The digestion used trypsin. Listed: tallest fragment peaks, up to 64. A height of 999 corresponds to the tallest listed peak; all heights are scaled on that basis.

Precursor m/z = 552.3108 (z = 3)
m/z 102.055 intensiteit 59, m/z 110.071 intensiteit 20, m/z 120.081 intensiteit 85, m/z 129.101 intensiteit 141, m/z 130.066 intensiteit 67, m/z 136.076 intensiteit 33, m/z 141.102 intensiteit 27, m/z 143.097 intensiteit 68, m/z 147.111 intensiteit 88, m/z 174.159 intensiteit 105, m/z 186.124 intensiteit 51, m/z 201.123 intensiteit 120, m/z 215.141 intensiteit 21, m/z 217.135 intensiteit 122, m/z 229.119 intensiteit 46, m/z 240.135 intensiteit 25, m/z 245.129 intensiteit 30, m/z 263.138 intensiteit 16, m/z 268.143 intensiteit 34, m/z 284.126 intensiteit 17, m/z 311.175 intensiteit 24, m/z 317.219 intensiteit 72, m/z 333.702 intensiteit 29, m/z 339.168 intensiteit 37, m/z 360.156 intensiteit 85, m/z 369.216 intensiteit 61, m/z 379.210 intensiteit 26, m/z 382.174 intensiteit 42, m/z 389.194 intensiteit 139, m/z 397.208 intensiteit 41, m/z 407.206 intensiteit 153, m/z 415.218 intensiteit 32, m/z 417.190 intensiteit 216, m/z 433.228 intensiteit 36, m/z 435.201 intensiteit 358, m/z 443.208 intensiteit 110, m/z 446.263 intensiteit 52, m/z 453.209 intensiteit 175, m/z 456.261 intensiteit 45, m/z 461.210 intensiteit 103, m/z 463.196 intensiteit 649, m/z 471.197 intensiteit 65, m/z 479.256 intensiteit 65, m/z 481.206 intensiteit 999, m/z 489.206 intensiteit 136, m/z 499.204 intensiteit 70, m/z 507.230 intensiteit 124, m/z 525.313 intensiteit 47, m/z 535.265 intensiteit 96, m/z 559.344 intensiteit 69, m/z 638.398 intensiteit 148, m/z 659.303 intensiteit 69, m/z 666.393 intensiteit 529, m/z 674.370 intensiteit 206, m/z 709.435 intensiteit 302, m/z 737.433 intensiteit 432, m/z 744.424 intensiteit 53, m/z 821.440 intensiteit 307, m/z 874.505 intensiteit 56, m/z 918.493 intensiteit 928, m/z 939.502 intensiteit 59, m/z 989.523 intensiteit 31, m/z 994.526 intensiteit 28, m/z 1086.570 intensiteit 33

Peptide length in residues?
It contains 15 residues.

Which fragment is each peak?
147.111 (y1+ +K), 317.219 (y3+ +GI), 446.263 (y4+ +E), 559.344 (y5+ +L), 674.370 (y6+ +D), 821.440 (y7+ +F), 918.493 (y8+ +P), 989.523 (y9+ +A), 666.393 (b6+), 333.702 (b6++), 737.433 (b7+ +A), 369.216 (b7++), 129.101 (y1-H2O+), 638.398 (a6+), 709.435 (a7+), 360.156 (int PFD), 397.208 (int PGLE), 659.303 (int PFDLEG), 102.055 (immonium E), 120.081 (immonium F)

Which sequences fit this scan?
RPGLELAPFDLEGIK (confidence 99%)

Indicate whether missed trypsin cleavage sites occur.
There are none.